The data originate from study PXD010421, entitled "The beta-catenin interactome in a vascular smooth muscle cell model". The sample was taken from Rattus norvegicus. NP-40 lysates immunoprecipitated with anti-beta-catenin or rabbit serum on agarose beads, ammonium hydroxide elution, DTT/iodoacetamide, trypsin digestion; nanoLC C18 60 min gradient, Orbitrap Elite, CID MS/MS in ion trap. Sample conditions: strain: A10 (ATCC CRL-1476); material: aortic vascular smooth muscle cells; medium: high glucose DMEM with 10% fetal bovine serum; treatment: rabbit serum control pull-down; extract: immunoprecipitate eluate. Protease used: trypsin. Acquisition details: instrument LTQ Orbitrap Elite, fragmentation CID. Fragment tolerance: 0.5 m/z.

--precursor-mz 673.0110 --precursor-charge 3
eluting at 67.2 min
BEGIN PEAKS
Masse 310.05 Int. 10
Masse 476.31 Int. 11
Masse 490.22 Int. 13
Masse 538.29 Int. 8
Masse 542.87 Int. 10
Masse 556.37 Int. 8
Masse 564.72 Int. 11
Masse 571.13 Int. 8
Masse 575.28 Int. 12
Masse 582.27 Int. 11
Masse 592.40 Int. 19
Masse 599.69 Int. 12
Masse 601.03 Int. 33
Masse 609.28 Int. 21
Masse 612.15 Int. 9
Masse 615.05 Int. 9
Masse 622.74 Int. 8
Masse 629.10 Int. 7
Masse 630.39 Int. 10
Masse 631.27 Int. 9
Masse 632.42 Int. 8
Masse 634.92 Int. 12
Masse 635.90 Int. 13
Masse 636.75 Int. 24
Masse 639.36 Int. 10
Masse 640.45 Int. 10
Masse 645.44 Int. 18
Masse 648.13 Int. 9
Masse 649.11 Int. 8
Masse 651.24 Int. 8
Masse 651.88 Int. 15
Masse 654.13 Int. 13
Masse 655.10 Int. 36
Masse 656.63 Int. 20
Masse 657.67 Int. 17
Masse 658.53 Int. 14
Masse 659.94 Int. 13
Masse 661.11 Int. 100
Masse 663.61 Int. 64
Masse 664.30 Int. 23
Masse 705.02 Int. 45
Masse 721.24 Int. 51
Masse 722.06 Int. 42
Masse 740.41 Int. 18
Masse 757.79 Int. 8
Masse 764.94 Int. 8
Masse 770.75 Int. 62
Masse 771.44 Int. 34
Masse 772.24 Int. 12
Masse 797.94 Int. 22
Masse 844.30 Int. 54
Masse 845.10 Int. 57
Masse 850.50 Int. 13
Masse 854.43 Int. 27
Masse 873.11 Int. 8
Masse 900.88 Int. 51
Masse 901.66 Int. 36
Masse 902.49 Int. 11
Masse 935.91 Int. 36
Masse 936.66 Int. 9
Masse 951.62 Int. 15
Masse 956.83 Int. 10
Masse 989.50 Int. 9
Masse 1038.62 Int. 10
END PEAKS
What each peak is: y2 = 310.05, y8^2 = 476.31, b8^2 = 490.22, y4 = 538.29, b5-17 or b10-18^2 = 575.28, y10^2 = 599.69, y5 = 609.28, y11^2 = 656.63, b12^2 = 705.02, b14^2 = 797.94, y7 = 850.50, b15^2 = 854.43, b16^2 = 935.91, y8 = 951.62, y9 = 1038.62
Best match: (cam)-IHNVALNC(cam)STQLADLYK
Assignment confidence: 50%
Not ruled out: IH(cam)NVALNC(cam)STQLADLYK 10%